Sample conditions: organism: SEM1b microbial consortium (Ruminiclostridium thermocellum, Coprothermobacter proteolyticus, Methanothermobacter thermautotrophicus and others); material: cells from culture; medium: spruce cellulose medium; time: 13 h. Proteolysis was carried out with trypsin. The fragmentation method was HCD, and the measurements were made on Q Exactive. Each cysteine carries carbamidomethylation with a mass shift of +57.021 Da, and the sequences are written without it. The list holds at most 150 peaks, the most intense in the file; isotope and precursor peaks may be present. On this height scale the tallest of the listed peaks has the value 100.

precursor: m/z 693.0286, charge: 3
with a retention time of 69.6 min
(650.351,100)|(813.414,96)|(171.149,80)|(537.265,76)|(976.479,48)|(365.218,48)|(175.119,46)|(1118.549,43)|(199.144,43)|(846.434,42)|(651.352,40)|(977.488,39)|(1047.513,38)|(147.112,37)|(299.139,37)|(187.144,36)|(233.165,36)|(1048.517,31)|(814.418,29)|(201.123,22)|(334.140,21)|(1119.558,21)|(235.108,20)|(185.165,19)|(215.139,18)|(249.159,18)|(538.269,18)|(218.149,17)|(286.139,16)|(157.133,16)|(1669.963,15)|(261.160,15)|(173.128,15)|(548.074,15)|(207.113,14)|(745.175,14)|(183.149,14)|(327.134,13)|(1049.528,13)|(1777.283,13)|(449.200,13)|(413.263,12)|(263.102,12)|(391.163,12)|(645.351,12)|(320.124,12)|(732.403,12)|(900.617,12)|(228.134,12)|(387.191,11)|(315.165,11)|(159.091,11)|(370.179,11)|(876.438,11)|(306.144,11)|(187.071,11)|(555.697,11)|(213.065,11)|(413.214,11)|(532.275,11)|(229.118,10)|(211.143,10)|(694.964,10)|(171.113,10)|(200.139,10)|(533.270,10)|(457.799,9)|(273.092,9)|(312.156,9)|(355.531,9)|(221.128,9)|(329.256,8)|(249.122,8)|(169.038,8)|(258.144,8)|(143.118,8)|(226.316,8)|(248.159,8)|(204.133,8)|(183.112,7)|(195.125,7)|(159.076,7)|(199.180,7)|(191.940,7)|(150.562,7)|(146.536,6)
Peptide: VVN(deam)AFLSNIAAYYIGDFAK [90%]; or VVNAFLSN(deam)IAAYYIGDFAK [5%]
PTMs: deamidation on N3 | Elemental formula: C99H145N21O28 | Monoisotopic mass: 2076.0568 Da | Precursor error: +3.5 ppm | Explained intensity: 69% | Bonds covered: 12 of 18 | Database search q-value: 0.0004 | From protein: Metal dependent phosphohydrolase (Cthe_0898, A3DDV3) | Position in protein: 284-302 | Protein's organism: Acetivibrio thermocellus | Precursor neutral mass: 2076.064 Da | Residues the ladder does not order: N3-F5, L6-N8, G15-D16
Fragment matches for the leading candidate:
IG-CO internal: 143.118
y1: 147.112
N(deam)A-CO internal: 159.076
IG internal: 171.113
a2: 171.149
y3++: 183.112
N(deam)A internal: 187.071
b2: 199.144
y2-H2O: 200.139
y2-NH3: 201.123
AY-CO internal: 207.113
y2: 218.149
NI internal: 228.134
FL-CO internal: 233.165
AY internal: 235.108
FL internal: 261.160
DF internal: 263.102
VN(deam)A internal: 286.139
YY-CO internal: 299.139
AAY internal: 306.144
LSN internal: 315.165
GDF internal: 320.124
YY internal: 327.134
N(deam)AF internal: 334.140
y3: 365.218
GDFA internal: 391.163
YIGD internal: 449.200
b5: 532.275
y5: 537.265
y5 M+1: 538.269
y6: 650.351
y6 M+1: 651.352
y7: 813.414
y7 M+1: 814.418
b8: 846.434
y8: 976.479
y8 M+1: 977.488
y9: 1047.513
y9 M+1: 1048.517
y9 M+2: 1049.528
y10: 1118.549
y10 M+1: 1119.558